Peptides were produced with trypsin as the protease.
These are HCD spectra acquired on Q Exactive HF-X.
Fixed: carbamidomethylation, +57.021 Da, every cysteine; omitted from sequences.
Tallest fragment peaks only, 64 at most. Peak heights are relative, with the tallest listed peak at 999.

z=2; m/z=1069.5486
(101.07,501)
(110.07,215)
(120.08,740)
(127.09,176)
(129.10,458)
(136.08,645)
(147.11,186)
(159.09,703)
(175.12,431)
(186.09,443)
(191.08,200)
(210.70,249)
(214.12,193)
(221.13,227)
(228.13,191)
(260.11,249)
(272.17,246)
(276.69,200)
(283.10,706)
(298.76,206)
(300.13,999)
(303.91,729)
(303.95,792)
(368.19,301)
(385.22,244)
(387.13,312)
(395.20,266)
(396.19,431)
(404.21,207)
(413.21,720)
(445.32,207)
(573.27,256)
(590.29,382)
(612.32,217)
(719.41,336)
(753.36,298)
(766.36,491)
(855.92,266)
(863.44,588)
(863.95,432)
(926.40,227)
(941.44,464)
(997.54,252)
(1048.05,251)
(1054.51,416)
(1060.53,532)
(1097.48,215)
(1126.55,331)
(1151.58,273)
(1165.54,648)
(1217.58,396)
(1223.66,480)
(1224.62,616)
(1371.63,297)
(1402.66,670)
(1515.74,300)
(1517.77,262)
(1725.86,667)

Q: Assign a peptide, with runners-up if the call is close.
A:
* QGNLPLLGQYLTSYWEQK [0.99]

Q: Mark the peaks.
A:
101.07	a1
129.10	y1-18
136.08	imm. Y
147.11	y1
159.09	imm. W
186.09	b2
228.13	internal NL
283.10	b3-17
300.13	b3
385.22	a4
395.20	b4-18
396.19	b4-17
404.21	y3
413.21	b4
573.27	y4-17
590.29	y4
719.41	b7-17
753.36	y5
863.44	y14^2+
941.44	y7
1054.51	y8
1060.53	precursor-18^2+
1217.58	y9
1402.66	y11
1515.74	y12
1725.86	y14

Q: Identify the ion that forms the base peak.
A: m/z 300.13 represents b3, namely the first 3 residues (QGN), charge 1+.

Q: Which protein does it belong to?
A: L-fucose kinase (Fcsk, Q7TMC8), residues 976 to 993.

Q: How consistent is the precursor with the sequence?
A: The m/z calculates to 1069.5495, so the error is -0.8 ppm.